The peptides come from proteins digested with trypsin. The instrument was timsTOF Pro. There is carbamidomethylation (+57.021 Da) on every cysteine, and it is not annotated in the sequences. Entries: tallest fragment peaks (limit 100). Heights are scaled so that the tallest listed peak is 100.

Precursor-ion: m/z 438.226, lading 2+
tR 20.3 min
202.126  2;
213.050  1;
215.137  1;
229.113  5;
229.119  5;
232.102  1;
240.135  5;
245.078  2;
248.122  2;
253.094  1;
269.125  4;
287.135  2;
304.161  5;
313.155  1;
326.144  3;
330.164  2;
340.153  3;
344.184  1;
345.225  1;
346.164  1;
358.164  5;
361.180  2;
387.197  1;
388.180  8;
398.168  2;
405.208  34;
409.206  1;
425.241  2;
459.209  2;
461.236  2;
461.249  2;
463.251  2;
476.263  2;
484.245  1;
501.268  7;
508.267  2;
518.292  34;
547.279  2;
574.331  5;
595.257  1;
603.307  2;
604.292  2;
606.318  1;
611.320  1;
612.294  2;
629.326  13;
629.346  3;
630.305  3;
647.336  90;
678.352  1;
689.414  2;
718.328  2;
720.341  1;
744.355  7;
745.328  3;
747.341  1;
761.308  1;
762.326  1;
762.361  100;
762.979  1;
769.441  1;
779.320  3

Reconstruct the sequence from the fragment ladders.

With a charge of 2+, the precursor at m/z 438.226 amounts to 874.437 Da as a neutral molecule.

y series, read from the C-terminus, starting from water plus a proton (19.018):
y2 304.161: +285.143 = a gap consistent with E + R, or V + W
y3 405.208: +101.047 = T
y4 518.292: +113.084 = L/I
y5 647.336: +129.044 = E
y6 762.361: +115.025 = D
Step from the last y ion to MH+: 113.08 = L/I

b series, N-terminal end first, starting from the mass of a proton (1.007):
b2 229.119: +228.112 = a gap consistent with D + L/I, or E + V, or M + P
b3 358.164: +129.045 = E

The steps fix LDELT<285.143>, where a mass stands for residues that they leave open. I and L are not distinguished.

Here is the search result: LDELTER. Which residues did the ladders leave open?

285.143 = ER (calculated 285.144)
Peptide mass: 874.440 Da (calculated).

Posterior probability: 99%
Peak assignments:
215.137	internal-LT
229.119	b2
245.078	internal-DE
287.135	y2-NH3
304.161	y2
330.164	a3
340.153	b3-H2O
344.184	internal-ELT
358.164	b3
387.197	y3-H2O
388.180	y3-NH3
405.208	y3
459.209	internal-DELT
501.268	y4-NH3
518.292	y4
629.326	y5-H2O
630.305	y5-NH3
647.336	y5
744.355	y6-H2O
745.328	y6-NH3
762.361	y6